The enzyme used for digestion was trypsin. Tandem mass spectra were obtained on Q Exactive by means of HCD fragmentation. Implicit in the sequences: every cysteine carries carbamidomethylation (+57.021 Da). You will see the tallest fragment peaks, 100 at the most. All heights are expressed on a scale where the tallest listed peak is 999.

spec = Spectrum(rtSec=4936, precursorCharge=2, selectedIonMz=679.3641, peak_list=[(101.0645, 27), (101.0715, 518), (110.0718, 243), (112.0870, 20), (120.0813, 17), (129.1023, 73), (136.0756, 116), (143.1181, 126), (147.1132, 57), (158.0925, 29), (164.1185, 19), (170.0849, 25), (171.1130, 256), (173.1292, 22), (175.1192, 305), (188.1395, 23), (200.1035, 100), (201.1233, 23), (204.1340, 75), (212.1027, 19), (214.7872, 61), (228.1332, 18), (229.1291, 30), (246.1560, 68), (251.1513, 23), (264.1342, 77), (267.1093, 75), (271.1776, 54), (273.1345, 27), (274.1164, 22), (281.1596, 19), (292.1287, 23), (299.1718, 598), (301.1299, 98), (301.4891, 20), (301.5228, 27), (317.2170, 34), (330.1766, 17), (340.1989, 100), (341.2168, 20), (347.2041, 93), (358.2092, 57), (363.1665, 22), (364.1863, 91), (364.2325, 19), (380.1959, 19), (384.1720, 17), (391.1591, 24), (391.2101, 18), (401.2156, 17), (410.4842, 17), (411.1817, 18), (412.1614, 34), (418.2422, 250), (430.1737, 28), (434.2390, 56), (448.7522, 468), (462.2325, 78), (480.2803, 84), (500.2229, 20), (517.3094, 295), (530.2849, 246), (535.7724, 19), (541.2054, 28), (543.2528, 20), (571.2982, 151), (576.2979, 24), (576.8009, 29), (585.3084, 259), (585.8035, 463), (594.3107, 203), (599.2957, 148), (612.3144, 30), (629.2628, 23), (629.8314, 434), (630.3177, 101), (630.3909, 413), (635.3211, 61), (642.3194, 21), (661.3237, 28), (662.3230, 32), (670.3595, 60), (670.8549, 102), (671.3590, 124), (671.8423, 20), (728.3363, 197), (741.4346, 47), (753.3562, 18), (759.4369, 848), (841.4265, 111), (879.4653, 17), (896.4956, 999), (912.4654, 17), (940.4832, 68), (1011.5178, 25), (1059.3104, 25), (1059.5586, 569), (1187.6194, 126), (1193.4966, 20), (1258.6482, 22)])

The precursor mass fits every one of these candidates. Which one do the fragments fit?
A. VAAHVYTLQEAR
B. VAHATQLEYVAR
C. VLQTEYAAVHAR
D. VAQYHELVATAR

D. b and y ions that find a matching peak: 7 for A, 7 for B, 6 for C and 23 for D.

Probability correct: 0.99
Explained peaks: 101.0715 [immonium Q]; 110.0718 [immonium H]; 112.0870 [immonium R-NH3]; 136.0756 [immonium Y]; 143.1181 [a2]; 158.0925 [y1-NH3]; 171.1130 [b2]; 175.1192 [y1]; 200.1035 [int(AQ)]; 229.1291 [y2-NH3]; 246.1560 [y2]; 264.1342 [int(QY-CO)]; 267.1093 [int(HE)]; 271.1776 [a3]; 273.1345 [int(YH-CO)]; 281.1596 [b3-H2O]; 292.1287 [int(QY)]; 299.1718 [b3]; 301.1299 [int(YH)]; 330.1766 [y3-NH3]; 347.2041 [y3]; 363.1665 [int(AQY)]; 380.1959 [int(HEL)]; 401.2156 [y4-NH3]; 412.1614 [int(YHE-H2O)]; 418.2422 [y4]; 430.1737 [int(YHE)]; 434.2390 [a4]; 448.7522 [y8(2+)]; 462.2325 [b4]; 500.2229 [int(AQYH)]; 517.3094 [y5]; 530.2849 [y9(2+)]; 543.2528 [int(YHEL)]; 571.2982 [a5]; 585.3084 [y10-H2O(2+)]; 585.8035 [y10-NH3(2+)]; 594.3107 [y10(2+)]; 599.2957 [b5]; 629.8314 [y11(2+)]; 630.3909 [y6]; 670.3595 [precursor-H2O(2+)]; 670.8549 [precursor-NH3(2+)]; 671.3590 [precursor-NH3(2+) iso1]; 728.3363 [b6]; 759.4369 [y7]; 841.4265 [b7]; 879.4653 [y8-NH3]; 896.4956 [y8]; 940.4832 [b8]; 1011.5178 [b9]; 1059.5586 [y9]; 1187.6194 [y10]; 1258.6482 [y11]